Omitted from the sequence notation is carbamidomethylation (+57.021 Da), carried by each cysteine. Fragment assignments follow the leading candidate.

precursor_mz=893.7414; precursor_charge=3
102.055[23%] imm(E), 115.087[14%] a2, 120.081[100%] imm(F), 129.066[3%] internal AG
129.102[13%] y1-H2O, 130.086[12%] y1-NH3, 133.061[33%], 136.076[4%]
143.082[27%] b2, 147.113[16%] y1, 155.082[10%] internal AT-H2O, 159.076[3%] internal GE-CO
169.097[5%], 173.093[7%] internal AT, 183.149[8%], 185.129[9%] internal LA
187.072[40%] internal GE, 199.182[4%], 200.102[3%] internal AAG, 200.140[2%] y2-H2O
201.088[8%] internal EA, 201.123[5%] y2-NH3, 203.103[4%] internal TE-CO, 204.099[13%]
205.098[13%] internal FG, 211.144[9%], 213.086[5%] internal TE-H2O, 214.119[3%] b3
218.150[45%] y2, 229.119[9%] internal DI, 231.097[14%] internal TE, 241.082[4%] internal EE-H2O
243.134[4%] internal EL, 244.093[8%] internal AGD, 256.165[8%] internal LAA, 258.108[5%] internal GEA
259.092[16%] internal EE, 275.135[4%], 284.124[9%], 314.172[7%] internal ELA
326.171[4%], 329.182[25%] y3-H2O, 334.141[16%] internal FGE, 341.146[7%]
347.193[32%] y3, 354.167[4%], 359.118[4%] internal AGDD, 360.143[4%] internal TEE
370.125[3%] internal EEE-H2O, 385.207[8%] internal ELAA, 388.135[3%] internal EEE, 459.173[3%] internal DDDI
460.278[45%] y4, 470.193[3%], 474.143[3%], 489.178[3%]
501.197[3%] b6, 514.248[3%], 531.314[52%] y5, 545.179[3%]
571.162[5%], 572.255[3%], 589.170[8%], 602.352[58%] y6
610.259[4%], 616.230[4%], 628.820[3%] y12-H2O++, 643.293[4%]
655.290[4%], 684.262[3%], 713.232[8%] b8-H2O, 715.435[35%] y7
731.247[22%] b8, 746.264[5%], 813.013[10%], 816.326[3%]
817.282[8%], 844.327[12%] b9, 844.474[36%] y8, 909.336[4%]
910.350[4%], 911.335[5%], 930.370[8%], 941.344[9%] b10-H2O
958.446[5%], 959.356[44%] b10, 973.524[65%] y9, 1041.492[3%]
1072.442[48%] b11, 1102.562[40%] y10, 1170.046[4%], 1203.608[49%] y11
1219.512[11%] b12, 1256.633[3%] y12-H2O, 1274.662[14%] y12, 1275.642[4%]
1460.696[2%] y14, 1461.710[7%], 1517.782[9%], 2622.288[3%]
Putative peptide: AAAGDDDDIDLFGEATEEELAALEAK [99%]
Elemental formula: C113H175N27O48; Monoisotopic mass: 2678.2083 Da; Cleavages seen: 20 of 25; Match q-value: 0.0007; Protein match: Translation elongation factor 1-beta, putative (Tb10.70.1100, Q38B20); Position in protein: 73-98; Protein's organism: Trypanosoma brucei; Residues the ladder does not order: G4-D6, G13-E14

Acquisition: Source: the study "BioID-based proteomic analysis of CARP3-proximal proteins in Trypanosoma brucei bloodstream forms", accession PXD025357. The sample originates from Trypanosoma brucei. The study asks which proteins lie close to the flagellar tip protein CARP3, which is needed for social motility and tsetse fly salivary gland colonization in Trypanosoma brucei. Experimental condition: material: cells; time: bloodstream form. The digesting enzyme was trypsin. Spectra were acquired on Q Exactive. Fragment peaks have been charge-reduced to 1+ wherever their charge could be determined.